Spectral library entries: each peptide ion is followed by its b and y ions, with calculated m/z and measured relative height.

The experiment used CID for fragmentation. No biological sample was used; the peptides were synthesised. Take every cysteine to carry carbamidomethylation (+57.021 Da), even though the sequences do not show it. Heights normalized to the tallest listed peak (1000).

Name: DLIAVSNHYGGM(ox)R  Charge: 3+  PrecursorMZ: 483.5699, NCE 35
[
    229.1183  140 <b2+>
    342.2024  100 <b3+>
    413.2395  50 <b4+>
    425.7245  40 <b8++>
    436.1973  10 <y4+>
    469.2009  150 <y8++>
    507.2562  10 <b9++>
    512.3079  40 <b5+>
    518.7351  240 <y9++>
    554.2537  1000 <y10++>
    564.2776  20 <b11++>
    599.3399  20 <b6+>
    610.7957  560 <y11++>
    637.7953  10 <b12++>
]

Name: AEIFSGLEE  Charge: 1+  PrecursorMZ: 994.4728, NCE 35
[
    314.1711  20 <b3+>
    390.1871  20 <y3+>
    447.2086  10 <y4+>
    461.2395  20 <b4+>
    534.2406  260 <y5+>
    548.2715  60 <b5+>
    605.2930  150 <b6+>
    681.3090  240 <y6+>
    718.3770  670 <b7+>
    794.3931  130 <y7+>
    847.4196  1000 <b8+>
]

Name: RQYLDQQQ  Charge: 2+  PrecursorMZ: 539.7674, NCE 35
[
    275.1350  167 <y2+>
    285.1670  167 <b2+>
    402.7036  67 <b6++>
    403.1936  200 <y3+>
    448.2303  233 <b3+>
    466.7329  333 <b7++>
    518.2205  867 <y4+>
    561.3143  667 <b4+>
    631.3046  133 <y5+>
    676.3413  367 <b5+>
    794.3679  133 <y6+>
    804.3999  733 <b6+>
    932.4584  1000 <b7+>
]

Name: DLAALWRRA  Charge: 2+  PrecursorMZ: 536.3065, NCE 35
[
    229.1183  50 <b2+>
    246.1561  10 <y2+>
    300.1554  60 <b3+>
    351.2139  10 <y5++>
    371.1925  40 <b4+>
    386.7325  30 <y6++>
    422.2510  30 <y7++>
    478.7931  1000 <y8++>
    484.2766  70 <b5+>
    491.7827  100 <b8++>
    826.4570  110 <b7+>
]

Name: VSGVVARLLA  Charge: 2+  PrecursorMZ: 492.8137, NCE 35
[
    187.1077  40 <b2+>
    203.1390  40 <y2+>
    244.1292  50 <b3+>
    316.2231  40 <y3+>
    335.2057  20 <b7++>
    343.1976  190 <b4+>
    371.2527  10 <y7++>
    391.7478  170 <b8++>
    399.7634  20 <y8++>
    442.2660  140 <b5+>
    443.2794  60 <y9++>
    448.2898  1000 <b9++>
    472.3242  80 <y4+>
    513.3031  30 <b6+>
    543.3613  210 <y5+>
    642.4297  400 <y6+>
    669.4042  60 <b7+>
    741.4981  30 <y7+>
    782.4883  220 <b8+>
    798.5196  100 <y8+>
    885.5516  20 <y9+>
    895.5724  20 <b9+>
]

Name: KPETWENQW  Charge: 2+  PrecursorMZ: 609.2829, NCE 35
[
    205.0972  271 <y1+>
    226.1550  74 <b2+>
    333.1557  123 <y2+>
    355.1976  62 <b3+>
    443.2087  74 <b7++>
    447.1987  161 <y3+>
    456.2453  123 <b4+>
    507.2380  383 <b8++>
    576.2413  148 <y4+>
    642.3246  222 <b5+>
    762.3206  123 <y5+>
    771.3672  432 <b6+>
    863.3682  62 <y6+>
    885.4101  309 <b7+>
    992.4108  25 <y7+>
    1013.4687  1000 <b8+>
    1089.4636  49 <y8+>
]

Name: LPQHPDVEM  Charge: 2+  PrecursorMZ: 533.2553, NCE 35
[
    150.0583  10 <y1+>
    211.1441  30 <b2+>
    279.1009  90 <y2+>
    339.2027  20 <b3+>
    344.6743  40 <b6++>
    378.1693  40 <y3+>
    394.2085  80 <b7++>
    428.1869  20 <y7++>
    458.7298  1000 <b8++>
    476.2616  740 <b4+>
    493.1963  30 <y4+>
    573.3143  20 <b5+>
    590.2490  410 <y5+>
    688.3413  150 <b6+>
    727.3079  40 <y6+>
    787.4097  540 <b7+>
    855.3665  50 <y7+>
    916.4523  690 <b8+>
    952.4193  70 <y8+>
]

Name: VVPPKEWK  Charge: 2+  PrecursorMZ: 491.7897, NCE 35
[
    199.1441  50 <b2+>
    333.1921  80 <y2+>
    393.2496  1000 <b4+>
    650.3872  60 <b6+>
    687.3824  10 <y5+>
    784.4352  280 <y6+>
]

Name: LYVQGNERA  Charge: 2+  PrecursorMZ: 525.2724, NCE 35
[
    246.1561  40 <y2+>
    277.1547  600 <b2+>
    337.6645  30 <y6++>
    375.1987  40 <y3+>
    376.2231  240 <b3+>
    387.1987  340 <y7++>
    468.7303  80 <y8++>
    480.7485  200 <b8++>
    489.2416  80 <y4+>
    504.2816  130 <b4+>
    546.2631  610 <y5+>
    561.3031  20 <b5+>
    674.3217  850 <y6+>
    675.3461  230 <b6+>
    773.3900  1000 <y7+>
    804.3887  10 <b7+>
    936.4534  40 <y8+>
]

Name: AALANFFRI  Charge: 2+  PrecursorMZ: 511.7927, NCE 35
[
    256.1656  240 <b3+>
    288.2030  210 <y2+>
    327.2027  210 <b4+>
    348.6950  20 <y5++>
    435.2714  500 <y3+>
    441.2456  1000 <b5+>
    446.2454  710 <b8++>
    476.2742  70 <y8++>
    582.3398  320 <y4+>
    588.3140  110 <b6+>
    696.3828  760 <y5+>
    735.3824  50 <b7+>
    767.4199  560 <y6+>
    880.5040  180 <y7+>
    891.4835  140 <b8+>
]

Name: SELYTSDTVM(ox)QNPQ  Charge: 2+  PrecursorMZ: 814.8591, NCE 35
[
    244.1292  240 <y2+>
    330.1660  150 <b3+>
    358.1721  150 <y3+>
    486.2307  90 <y4+>
    493.2293  210 <b4+>
    594.2770  170 <b5+>
    633.2661  1000 <y5+>
    681.3090  100 <b6+>
    732.3345  170 <y6+>
    796.3359  320 <b7+>
    833.3822  210 <y7+>
    897.3836  120 <b8+>
    948.4091  230 <y8+>
    996.4520  610 <b9+>
    1035.4412  410 <y9+>
    1136.4888  620 <y10+>
    1143.4874  130 <b10+>
    1271.5460  270 <b11+>
    1299.5521  190 <y11+>
    1385.5890  790 <b12+>
]